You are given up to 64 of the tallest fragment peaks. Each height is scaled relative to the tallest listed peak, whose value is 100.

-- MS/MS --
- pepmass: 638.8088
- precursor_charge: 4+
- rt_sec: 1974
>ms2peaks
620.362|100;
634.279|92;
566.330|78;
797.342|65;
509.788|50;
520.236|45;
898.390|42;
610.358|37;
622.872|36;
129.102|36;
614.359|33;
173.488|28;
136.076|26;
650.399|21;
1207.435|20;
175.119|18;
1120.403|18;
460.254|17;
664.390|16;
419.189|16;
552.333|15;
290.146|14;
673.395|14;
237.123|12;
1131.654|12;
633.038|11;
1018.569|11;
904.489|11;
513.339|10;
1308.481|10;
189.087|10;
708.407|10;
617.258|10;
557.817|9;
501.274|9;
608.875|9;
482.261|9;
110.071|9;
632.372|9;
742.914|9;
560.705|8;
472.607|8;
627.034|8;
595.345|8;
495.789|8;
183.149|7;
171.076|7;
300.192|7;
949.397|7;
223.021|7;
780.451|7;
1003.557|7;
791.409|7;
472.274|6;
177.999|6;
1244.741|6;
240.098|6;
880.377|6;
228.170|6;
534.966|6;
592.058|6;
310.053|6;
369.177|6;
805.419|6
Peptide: KVVSVHPGDVLITSC(+119.00)TYNTEDR, fairly confident
Modifications: cysteinylation on C15; Error: +0.6 ppm; Intensity explained: 66%; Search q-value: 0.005; Precursor neutral mass: 2551.206 Da
Fragment annotation: imm H = 110.071, imm Y = 136.076, int(TS-H2O) = 171.076, y1 = 175.119, int(TS) = 189.087, b2 = 228.170, y2 = 290.146, int(SC(+119.00)) = 310.053, int(PGDV) = 369.177, y3 = 419.189, b9++ = 460.254, int(PGDVL) = 482.261, b10-NH3++ = 501.274, b10++ = 509.788, b5 = 513.339, y4 = 520.236, b11-NH3++ = 557.817, y8++ = 560.705, b11++ = 566.330, int(PGDVLI) = 595.345, b12-NH3++ = 614.359, y5-NH3 = 617.258, b12++ = 622.872, y5 = 634.279, b6 = 650.399, b13-H2O++ = 664.390, b13++ = 673.395, y6 = 797.342, y7-H2O = 880.377, y7 = 898.390, b10 = 1018.569, y8 = 1120.403, b11 = 1131.654, y9 = 1207.435, b12 = 1244.741, y10 = 1308.481

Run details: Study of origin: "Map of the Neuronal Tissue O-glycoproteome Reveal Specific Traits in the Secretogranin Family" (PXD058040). Organism of origin: Homo sapiens. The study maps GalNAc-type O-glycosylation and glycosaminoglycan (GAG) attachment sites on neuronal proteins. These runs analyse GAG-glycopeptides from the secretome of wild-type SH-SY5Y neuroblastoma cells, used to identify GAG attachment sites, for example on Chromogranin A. Sample details: strain: SH-SY5Y; material: conditioned culture medium (secretome); genotype: wild type; medium: serum-free RPMI. Protease: trypsin. The spectra come from Orbitrap Fusion, and fragmentation was by HCD.